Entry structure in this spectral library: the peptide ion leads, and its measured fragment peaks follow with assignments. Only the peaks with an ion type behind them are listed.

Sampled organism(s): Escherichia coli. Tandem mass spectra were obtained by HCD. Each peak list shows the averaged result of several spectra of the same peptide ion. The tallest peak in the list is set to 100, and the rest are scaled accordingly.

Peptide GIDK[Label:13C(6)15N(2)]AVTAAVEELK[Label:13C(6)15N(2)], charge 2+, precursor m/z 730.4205
Masse 102.055 Int. 10.04 (E immonium)
Masse 137.116 Int. 100.00 (y(1)-H2O)
Masse 143.118 Int. 45.26 (a(2))
Masse 155.127 Int. 23.66 (y(1))
Masse 171.112 Int. 22.77 (b(2))
Masse 244.128 Int. 12.81 (int(TAA))
Masse 268.210 Int. 16.86 (y(2))
Masse 323.180 Int. 6.93 (int(DK[Label:13C(6)15N(2)]A))
Masse 358.160 Int. 6.52 (int(VEE))
Masse 379.242 Int. 11.86 (y(3)-H2O)
Masse 397.252 Int. 6.20 (y(3))
Masse 475.275 Int. 12.89 (b(5)-H2O)
Masse 493.285 Int. 18.65 (b(5))
Masse 526.295 Int. 11.83 (y(4))
Masse 625.363 Int. 6.46 (y(5))
Masse 835.473 Int. 6.49 (b(9))
Masse 868.484 Int. 11.41 (y(8))
Masse 967.552 Int. 7.80 (y(9))
Masse 1038.587 Int. 6.61 (y(10))
Estimated probability: 99%

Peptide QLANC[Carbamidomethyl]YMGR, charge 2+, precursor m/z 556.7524
Masse 175.119 Int. 51.33 (y(1))
Masse 214.155 Int. 42.56 (a(2))
Masse 224.139 Int. 28.78 (b(2)-H2O)
Masse 232.141 Int. 37.44 (y(2))
Masse 363.180 Int. 36.35 (y(3))
Masse 526.246 Int. 36.78 (y(4))
Masse 547.747 Int. 40.98 (p-H2O²⁺)
Masse 686.277 Int. 38.93 (y(5))
Masse 800.318 Int. 48.79 (y(6))
Masse 871.356 Int. 100.00 (y(7))
Estimated probability: 99%

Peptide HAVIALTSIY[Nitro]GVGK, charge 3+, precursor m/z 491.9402
Masse 129.103 Int. 54.99 (y(1)-H2O)
Masse 130.086 Int. 27.79 (y(1)-NH3)
Masse 136.076 Int. 100.00 (Y immonium)
Masse 147.113 Int. 33.63 (y(1))
Masse 173.128 Int. 45.23 (int(SI-CO))
Masse 183.113 Int. 23.68 (int(SI-H2O))
Masse 187.144 Int. 27.09 (int(LT-CO))
Masse 197.129 Int. 59.76 (int(LT-H2O))
Masse 201.124 Int. 27.00 (int(SI))
Masse 204.134 Int. 70.67 (y(2))
Masse 209.103 Int. 72.72 (b(2))
Masse 215.139 Int. 39.75 (int(LT))
Masse 290.161 Int. 21.17 (b(3)-H2O)
Masse 303.204 Int. 17.26 (y(3))
Masse 308.170 Int. 46.97 (b(3))
Masse 355.234 Int. 24.49 (int(AVIA))
Masse 360.225 Int. 21.25 (y(4))
Masse 421.255 Int. 43.41 (b(4))
Masse 568.276 Int. 52.73 (y(5))
Masse 605.379 Int. 32.27 (b(6))
Masse 681.356 Int. 23.74 (y(6))
Masse 768.392 Int. 56.05 (y(7))
Masse 869.431 Int. 19.18 (y(8))
Estimated probability: 99%

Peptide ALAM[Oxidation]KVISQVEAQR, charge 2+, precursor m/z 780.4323
Masse 104.053 Int. 4.08 (M immonium)
Masse 175.119 Int. 16.64 (y(1))
Masse 185.165 Int. 5.23 (int(VI-CO))
Masse 200.103 Int. 3.82 (int(AQ))
Masse 213.160 Int. 3.34 (int(VI))
Masse 256.165 Int. 4.70 (b(3))
Masse 374.214 Int. 12.46 (y(3))
Masse 503.257 Int. 12.63 (y(4))
Masse 579.335 Int. 6.19 (y(10)²⁺)
Masse 602.325 Int. 15.31 (y(5))
Masse 730.383 Int. 16.11 (y(6))
Masse 817.415 Int. 93.80 (y(7))
Masse 930.499 Int. 100.00 (y(8))
Masse 1029.567 Int. 81.40 (y(9))
Masse 1157.664 Int. 3.41 (y(10))
Estimated probability: 99%